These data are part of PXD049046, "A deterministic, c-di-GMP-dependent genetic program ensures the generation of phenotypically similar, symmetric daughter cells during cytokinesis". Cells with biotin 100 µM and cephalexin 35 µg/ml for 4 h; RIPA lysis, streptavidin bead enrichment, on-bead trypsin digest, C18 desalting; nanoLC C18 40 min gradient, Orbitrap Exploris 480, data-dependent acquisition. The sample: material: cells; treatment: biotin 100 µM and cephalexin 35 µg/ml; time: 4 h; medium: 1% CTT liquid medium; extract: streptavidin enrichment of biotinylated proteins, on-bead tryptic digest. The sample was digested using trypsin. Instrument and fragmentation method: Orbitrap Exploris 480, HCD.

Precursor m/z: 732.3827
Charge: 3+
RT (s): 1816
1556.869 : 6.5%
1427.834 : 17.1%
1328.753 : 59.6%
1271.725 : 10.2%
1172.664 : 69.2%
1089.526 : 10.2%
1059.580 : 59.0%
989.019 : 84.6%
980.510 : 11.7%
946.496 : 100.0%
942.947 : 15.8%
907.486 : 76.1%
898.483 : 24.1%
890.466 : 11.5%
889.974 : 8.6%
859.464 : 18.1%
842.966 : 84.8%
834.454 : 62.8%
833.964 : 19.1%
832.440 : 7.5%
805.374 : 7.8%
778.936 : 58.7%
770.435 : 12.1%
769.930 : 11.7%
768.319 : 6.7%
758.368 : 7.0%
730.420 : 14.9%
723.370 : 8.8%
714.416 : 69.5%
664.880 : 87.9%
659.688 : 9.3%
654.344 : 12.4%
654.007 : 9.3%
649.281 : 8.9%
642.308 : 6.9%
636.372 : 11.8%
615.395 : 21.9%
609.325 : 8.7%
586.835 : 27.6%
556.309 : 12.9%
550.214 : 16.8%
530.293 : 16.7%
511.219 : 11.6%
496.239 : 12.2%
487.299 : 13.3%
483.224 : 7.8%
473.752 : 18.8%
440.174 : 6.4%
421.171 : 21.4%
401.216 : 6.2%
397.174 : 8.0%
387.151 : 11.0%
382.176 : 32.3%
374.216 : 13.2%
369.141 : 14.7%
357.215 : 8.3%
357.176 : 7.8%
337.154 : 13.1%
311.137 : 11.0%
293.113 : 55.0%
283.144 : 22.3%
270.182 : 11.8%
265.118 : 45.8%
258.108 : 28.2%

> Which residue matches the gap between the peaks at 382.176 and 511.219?
Gap: 129.043 | Match: glutamate (E) | Residue mass: 129.043

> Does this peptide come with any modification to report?
No, there is none to report.

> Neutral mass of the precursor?
The calculation (m/z − 1.00728) × 3 returns 2194.126 Da.

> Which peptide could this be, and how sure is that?
AFYEQEVGVLISEDKLQAR
Confidence: very high, 99%
Could also be: none in contention

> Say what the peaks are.
* 374.216 = y3
* 487.299 = y4
* 615.395 = y5
* 730.420 = y6
* 859.464 = y7
* 946.496 = y8
* 473.752 = y8^2
* 1059.580 = y9
* 530.293 = y9^2
* 1172.664 = y10
* 586.835 = y10^2
* 1271.725 = y11
* 636.372 = y11^2
* 1328.753 = y12
* 664.880 = y12^2
* 1427.834 = y13
* 714.416 = y13^2
* 1556.869 = y14
* 778.936 = y14^2
* 842.966 = y15^2
* 907.486 = y16^2
* 989.019 = y17^2
* 382.176 = b3
* 511.219 = b4
* 768.319 = b6
* 769.930 = y14-H2O^2
* 833.964 = y15-H2O^2
* 834.454 = y15-NH3^2
* 898.483 = y16-H2O^2
* 980.510 = y17-NH3^2
* 483.224 = a4
* 258.108 = int EQ
* 265.118 = int YE-CO
* 270.182 = int GVL
* 283.144 = int FY-CO
* 293.113 = int YE
* 311.137 = int FY
* 357.176 = int QEV
* 357.215 = int DKL
* 369.141 = int EQE-H2O
* 387.151 = int EQE
* 421.171 = int YEQ
* 550.214 = int YEQE
* 770.435 = y14-H2O^2 M+1

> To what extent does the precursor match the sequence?
Theoretical m/z = 732.3829, thus error = -0.3 ppm.

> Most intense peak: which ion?
The m/z 946.496 peak is y8, meaning the last 8 residues (SEDKLQAR), charge 1+.